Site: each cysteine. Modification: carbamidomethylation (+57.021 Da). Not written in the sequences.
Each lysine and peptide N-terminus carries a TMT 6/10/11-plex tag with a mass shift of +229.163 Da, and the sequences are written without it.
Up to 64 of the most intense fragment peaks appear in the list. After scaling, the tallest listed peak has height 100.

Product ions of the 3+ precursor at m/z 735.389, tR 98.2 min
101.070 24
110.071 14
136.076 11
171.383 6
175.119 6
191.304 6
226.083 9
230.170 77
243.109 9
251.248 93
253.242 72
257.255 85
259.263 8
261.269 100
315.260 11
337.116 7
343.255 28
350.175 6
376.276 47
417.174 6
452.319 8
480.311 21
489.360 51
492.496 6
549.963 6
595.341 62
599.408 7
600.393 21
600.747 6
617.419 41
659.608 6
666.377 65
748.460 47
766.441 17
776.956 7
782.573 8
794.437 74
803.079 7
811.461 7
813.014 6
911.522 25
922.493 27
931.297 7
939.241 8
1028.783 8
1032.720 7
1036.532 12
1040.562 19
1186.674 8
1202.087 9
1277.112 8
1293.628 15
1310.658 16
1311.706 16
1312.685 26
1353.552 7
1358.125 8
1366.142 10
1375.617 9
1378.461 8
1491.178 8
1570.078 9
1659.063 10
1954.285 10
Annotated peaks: 376.28 -> y1 +K; 489.36 -> y2 +L; 617.42 -> y3 +Q; 748.46 -> y4 +M; 911.52 -> y5 +Y; 1040.56 -> y6 +E; 343.26 -> b1 +L; 480.31 -> b2 +H; 595.34 -> b3 +D; 666.38 -> b4 +A; 794.44 -> b5 +Q; 922.49 -> b6 +Q; 1036.53 -> b7 +N; 1293.63 -> b9 +QE; 599.41 -> y3-H2O; 600.39 -> y3-NH3; 315.26 -> a1; 452.32 -> a2; 766.44 -> a5; 243.11 -> int. QN; 101.07 -> imm. Q; 110.07 -> imm. H; 136.08 -> imm. Y; 230.17 -> cleaved tag
Likeliest peptide: LHDAQQNQEYMQLK [high, 99%]
Share of listed intensity explained: 53%
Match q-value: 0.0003
Protein: Golgi integral membrane protein 4 (MGAL_10B053528, A0A8B6G398)
Protein's organism: Mytilus galloprovincialis
Precursor neutral mass: 2203.145 Da
Stretches of unproven order: none

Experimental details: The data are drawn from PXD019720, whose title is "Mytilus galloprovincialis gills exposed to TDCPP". Sample: Mytilus galloprovincialis. Conditions of this sample: run type: fraction series; material: gills; mixed conditions: control, solvent control (acetone) and TDCPP 10 µg/L at 7 and 28 days; extract: high pH reversed-phase peptide fraction; fraction: fraction 4. Enzymatic digestion was performed using trypsin. Spectrometer: LTQ Orbitrap Elite.